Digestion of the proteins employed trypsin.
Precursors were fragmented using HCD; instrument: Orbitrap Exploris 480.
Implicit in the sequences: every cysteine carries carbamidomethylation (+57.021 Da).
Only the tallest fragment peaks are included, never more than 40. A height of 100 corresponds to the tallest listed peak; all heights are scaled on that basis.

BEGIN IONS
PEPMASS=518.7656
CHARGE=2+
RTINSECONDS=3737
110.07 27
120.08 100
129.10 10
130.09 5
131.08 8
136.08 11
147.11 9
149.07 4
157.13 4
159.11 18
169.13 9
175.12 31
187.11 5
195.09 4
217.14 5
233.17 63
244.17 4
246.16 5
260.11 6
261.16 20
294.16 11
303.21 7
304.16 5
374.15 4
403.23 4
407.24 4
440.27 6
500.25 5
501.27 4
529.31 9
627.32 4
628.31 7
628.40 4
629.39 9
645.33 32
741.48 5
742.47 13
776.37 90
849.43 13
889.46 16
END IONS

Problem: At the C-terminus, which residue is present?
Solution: R, arginine.

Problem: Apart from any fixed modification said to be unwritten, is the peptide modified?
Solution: No, nothing to report.

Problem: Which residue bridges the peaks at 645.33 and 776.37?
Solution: The match is methionine (M): gap 131.04, residue mass 131.04.

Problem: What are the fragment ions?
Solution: 120.08 [immonium F], 776.37 [y6], 233.17 [a2], 645.33 [y5], 175.12 [y1], 261.16 [b2], 889.46 [y7], 628.31 [y5-NH3], 260.11 [int. MQ], 500.25 [y4-NH3], 304.16 [y2], 627.32 [y5-H2O], 403.23 [y3], 374.15 [int. MQN]

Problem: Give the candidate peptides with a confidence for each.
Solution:
1) FLMQNVER (prob. 99%)

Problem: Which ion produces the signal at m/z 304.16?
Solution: m/z 304.16 represents y2, namely the last 2 residues (ER), charge 1+.